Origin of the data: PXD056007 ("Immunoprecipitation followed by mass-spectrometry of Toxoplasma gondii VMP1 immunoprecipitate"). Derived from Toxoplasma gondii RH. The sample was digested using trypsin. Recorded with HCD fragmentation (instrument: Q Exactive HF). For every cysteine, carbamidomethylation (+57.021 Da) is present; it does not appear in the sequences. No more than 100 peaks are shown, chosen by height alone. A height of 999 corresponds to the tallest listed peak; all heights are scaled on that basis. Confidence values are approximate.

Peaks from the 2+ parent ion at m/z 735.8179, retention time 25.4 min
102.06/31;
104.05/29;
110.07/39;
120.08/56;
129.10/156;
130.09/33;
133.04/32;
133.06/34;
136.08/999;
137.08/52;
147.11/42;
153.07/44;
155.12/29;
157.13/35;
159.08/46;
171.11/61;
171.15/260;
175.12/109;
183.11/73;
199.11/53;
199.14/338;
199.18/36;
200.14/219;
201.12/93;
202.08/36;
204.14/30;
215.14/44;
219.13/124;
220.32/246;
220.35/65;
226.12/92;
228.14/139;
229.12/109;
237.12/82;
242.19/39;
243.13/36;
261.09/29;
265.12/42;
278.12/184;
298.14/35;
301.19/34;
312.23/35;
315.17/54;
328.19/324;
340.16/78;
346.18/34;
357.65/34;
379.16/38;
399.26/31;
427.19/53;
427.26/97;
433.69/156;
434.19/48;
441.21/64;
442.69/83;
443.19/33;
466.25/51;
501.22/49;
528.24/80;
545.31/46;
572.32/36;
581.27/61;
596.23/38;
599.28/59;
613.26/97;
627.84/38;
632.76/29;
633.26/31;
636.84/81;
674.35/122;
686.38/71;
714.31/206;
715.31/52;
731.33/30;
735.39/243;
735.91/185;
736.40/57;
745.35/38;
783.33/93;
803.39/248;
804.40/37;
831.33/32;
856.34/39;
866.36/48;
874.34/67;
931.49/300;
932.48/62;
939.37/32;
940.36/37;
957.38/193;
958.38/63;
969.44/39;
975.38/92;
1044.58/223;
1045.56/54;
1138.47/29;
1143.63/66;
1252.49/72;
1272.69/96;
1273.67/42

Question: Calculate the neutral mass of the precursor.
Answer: 1469.621 Da, i.e. (m/z − 1.00728) × 2.

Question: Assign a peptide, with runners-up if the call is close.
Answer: TPQNSADCTYNLS
Confidence: fairly confident, 90%
Not ruled out: n/a

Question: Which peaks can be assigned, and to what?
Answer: immonium C(cam) (133.04), immonium Y (136.08), immonium Y iso1 (137.08), a2 (171.11), b2 (199.11), y2-H2O (201.12), y2 (219.13), y3-H2O (315.17), int PQN (340.16), int PQNS (427.19), b4 (441.21), b5 (528.24), b6-H2O (581.27), b6 (599.28), int PQNSAD (613.26), b7 (714.31), b7 iso1 (715.31), b8-H2O (856.34), b8 (874.34), b9-H2O (957.38), b9-H2O iso1 (958.38), b9 (975.38), b11 (1252.49)

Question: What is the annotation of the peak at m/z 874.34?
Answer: Peak m/z 874.34 -> b8: the first 8 residues (TPQNSADC), charge 1+.

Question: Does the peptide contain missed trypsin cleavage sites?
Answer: Missed cleavages: none.